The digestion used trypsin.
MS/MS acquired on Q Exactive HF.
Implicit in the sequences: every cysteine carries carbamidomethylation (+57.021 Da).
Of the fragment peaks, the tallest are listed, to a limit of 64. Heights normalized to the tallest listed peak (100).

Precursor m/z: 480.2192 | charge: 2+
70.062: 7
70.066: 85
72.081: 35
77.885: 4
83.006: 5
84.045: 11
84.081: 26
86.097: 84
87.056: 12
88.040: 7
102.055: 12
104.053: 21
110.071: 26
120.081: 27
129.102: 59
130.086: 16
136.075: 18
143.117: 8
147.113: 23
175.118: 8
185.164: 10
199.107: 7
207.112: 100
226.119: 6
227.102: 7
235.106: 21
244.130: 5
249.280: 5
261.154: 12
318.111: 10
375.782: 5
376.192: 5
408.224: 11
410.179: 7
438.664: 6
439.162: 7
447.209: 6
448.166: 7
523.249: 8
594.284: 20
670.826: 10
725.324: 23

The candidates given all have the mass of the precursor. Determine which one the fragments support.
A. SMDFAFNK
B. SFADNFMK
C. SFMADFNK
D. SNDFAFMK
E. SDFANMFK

C
Compare the matched b and y ions: 3 for A, 3 for B, 7 for C, 1 for D and 1 for E.

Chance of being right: 99%
Fragment annotation:
84.08 K-17 immonium
87.06 N immonium
88.04 D immonium
104.05 M immonium
120.08 F immonium
129.10 y1-18
130.09 y1-17
147.11 y1
207.11 a2
235.11 b2
244.13 y2-17
261.15 y2
318.11 MAD internal
408.22 y3
523.25 y4
594.28 y5
725.32 y6